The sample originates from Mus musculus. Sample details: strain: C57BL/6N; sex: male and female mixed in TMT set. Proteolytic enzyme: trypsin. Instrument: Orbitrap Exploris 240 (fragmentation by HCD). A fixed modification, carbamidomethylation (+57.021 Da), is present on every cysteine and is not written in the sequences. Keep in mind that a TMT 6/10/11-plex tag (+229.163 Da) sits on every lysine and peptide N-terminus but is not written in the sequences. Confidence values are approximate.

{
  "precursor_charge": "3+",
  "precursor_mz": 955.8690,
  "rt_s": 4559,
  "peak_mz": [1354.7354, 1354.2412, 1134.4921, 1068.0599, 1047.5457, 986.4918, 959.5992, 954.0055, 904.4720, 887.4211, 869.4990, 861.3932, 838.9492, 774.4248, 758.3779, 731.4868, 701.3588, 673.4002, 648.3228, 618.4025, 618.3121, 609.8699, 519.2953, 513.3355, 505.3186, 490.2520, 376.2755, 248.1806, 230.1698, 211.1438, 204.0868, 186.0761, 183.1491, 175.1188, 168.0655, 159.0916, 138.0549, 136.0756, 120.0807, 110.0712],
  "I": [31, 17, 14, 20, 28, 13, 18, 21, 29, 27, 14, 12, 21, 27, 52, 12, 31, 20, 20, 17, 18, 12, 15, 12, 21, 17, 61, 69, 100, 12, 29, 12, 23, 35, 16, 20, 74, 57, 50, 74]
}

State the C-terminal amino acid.
K, that is, lysine.

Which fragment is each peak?
376.2755 y1, 505.3186 y2, 618.4025 y3, 731.4868 y4, 959.5992 y6, 648.3228 b4, 673.4002 b9++, 774.4248 b11++, 838.9492 b12++, 904.4720 b13++, 954.0055 b14++, 1068.0599 b16++, 758.3779 b6-H2O, 230.1698 cleaved tag

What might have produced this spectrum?
* ATMDAGKLVSDEMVVELIEK | confident

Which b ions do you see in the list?
b4, b9, b11, b12, b13, b14 and b16.

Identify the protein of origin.
Adenylate kinase 2, mitochondrial (Ak2, Q9WTP6), residues 66 to 85.